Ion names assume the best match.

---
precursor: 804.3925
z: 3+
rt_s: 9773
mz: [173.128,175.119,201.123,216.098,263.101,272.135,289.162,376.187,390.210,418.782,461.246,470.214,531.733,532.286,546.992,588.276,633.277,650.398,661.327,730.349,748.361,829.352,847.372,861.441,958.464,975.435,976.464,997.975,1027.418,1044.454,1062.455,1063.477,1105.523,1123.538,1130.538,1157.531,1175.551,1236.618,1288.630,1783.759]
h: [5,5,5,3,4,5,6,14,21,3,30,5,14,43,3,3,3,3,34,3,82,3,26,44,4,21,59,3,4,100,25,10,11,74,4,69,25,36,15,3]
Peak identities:
  175.119 y1
  289.162 y2
  390.210 y3
  461.246 y4
  532.286 y5
  661.327 y6
  748.361 y7
  861.441 y8
  976.464 y9
  1123.538 y10
  1236.618 y11
  470.214 b4
  633.277 b5
  847.372 b7
  975.435 b8
  1062.455 b9
  531.733 b9++
  1175.551 b10
  588.276 b10++
  1288.630 b11
  272.135 y2-NH3
  730.349 y7-H2O
  958.464 y9-H2O
  1105.523 y10-H2O
  829.352 b7-H2O
  1044.454 b9-H2O
  1157.531 b10-H2O
  173.128 int SI-CO
  201.123 int SI
  216.098 int QS
  263.101 int FD
  376.187 int LFD
Assignment: NFAHYDVQSILFDLSEAATNR
ID confidence: high, 99%
Not ruled out: none in contention
Formula: C107H159N29O35
Bond coverage: 16 of 20
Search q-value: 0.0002
Neutral mass: 2410.156 Da

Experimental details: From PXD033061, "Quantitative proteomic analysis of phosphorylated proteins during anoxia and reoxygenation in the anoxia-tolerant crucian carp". Organism(s): Carassius carassius. The study asks how protein phosphorylation in the brain and liver of the anoxia-tolerant crucian carp changes during anoxia and reoxygenation. Fish were kept 5 days in normoxia, 5 days in anoxia, or 5 days in anoxia followed by 1 day of reoxygenation, and phosphopeptides were quantified label-free. This deposit holds only brain runs. Conditions of this sample: material: brain; extract: phosphopeptides (TiO2 enrichment). The proteins were cleaved with trypsin. Recorded on Q Exactive.